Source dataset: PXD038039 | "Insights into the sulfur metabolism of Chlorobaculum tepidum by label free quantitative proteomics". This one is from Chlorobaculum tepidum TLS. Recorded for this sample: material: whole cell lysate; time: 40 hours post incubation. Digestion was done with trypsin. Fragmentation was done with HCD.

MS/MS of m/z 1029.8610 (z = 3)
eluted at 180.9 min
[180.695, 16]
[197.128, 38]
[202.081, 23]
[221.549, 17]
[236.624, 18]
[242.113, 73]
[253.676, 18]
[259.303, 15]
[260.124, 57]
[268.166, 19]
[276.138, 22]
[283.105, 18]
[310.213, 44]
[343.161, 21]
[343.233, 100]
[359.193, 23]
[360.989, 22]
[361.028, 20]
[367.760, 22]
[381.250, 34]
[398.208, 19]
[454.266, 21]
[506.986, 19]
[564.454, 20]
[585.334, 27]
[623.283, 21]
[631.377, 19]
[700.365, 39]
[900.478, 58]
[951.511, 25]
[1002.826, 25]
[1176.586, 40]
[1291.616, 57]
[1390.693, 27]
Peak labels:
m/z 343.233: y3
m/z 242.113: b3-H2O
m/z 900.478: y8
m/z 1291.616: y11
m/z 260.124: b3
m/z 310.213: int. PVL
m/z 1176.586: y10
m/z 700.365: y6
m/z 197.128: int. PV
m/z 381.250: int. PVLA
m/z 1390.693: y12
m/z 585.334: y5
m/z 951.511: b10-H2O
m/z 202.081: int. SN
m/z 359.193: b4
m/z 343.161: int. NEV
m/z 454.266: y4-NH3
Proposed peptide: TSAVTEPVLALATLSNEVDFESIDNQPVK
Conf.: fairly high, 90%
Mass error: -1.5 ppm; Intensity explained: 68%; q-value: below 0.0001; Protein match: PTS system, IIA component (CT0235, Q8KFT7); Residues: 81-109; Species: Chlorobaculum tepidum; Residues the ladder does not order: T1-A3, T5-E17, F20-E21, S22-I23, N25-Q26, P27-K29